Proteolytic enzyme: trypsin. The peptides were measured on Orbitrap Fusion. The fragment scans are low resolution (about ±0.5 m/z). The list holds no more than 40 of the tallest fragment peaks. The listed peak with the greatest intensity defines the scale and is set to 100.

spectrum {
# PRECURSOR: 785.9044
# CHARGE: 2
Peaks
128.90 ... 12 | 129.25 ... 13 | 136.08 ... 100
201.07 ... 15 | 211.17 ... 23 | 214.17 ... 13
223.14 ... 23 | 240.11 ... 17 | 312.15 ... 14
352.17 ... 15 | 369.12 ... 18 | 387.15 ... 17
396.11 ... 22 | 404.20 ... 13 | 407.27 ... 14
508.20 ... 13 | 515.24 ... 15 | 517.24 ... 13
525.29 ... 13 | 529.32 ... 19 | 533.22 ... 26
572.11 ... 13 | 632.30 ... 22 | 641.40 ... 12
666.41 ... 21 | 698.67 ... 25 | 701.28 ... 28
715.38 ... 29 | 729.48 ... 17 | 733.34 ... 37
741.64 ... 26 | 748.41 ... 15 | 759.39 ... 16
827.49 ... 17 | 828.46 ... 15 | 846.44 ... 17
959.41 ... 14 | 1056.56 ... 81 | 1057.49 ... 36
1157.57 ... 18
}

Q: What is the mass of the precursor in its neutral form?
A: Computed: 1569.794 Da. Method: (m/z − 1.00728) × 2.

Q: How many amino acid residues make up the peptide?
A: 13 residues long.

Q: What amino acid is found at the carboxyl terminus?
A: The residue is lysine (K).

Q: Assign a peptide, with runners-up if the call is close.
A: YSYTPLLTVEQEK, 99%

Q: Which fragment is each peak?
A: 223.14 (a2), 387.15 (y3-NH3), 396.11 (b3-H2O), 404.20 (y3), 515.24 (b4 or y4-H2O), 533.22 (y4), 632.30 (y5), 715.38 (y6-H2O), 733.34 (y6), 846.44 (y7), 959.41 (y8), 1056.56 (y9), 1057.49 (y9 iso1), 1157.57 (y10)

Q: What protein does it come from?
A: Glycogen debranching enzyme, putative (Tery_2589, Q111N8), residues 577 to 589.